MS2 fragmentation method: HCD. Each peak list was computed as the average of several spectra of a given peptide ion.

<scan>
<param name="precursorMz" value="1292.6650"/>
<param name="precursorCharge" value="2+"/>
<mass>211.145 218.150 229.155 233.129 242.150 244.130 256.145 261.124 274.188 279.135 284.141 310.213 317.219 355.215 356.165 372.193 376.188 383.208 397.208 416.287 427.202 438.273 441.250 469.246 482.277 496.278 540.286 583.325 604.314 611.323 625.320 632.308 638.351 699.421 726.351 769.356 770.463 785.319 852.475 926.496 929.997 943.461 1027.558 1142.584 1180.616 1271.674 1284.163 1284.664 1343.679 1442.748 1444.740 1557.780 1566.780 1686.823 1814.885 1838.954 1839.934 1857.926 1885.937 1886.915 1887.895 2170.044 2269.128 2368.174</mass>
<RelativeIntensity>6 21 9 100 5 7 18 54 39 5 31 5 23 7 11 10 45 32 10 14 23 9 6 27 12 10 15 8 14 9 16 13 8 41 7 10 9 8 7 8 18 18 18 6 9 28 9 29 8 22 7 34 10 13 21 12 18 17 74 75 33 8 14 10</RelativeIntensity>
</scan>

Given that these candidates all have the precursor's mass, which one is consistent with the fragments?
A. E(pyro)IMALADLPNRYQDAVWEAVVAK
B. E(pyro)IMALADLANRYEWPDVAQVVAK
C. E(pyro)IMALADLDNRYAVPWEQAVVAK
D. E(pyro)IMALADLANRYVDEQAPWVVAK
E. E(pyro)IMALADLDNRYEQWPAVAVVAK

Choice D (E(pyro)IMALADLANRYVDEQAPWVVAK).

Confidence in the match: 0.99
Labelled peaks: 218.15 (y2), 317.22 (y3), 356.17 (b3), 383.21 (internal-PWV), 416.29 (y4), 427.20 (b4), 482.28 (internal-PWVV), 540.29 (b5), 583.33 (a6), 611.32 (b6), 699.42 (y6), 726.35 (b7), 770.46 (y7), 930.00 (y16^2), 943.46 (b17^2), 1027.56 (y9), 1142.58 (y10), 1180.62 (b11), 1284.16 (precursor-NH3^2), 1343.68 (b12), 1442.75 (b13), 1557.78 (b14), 1686.82 (b15), 1814.89 (b16)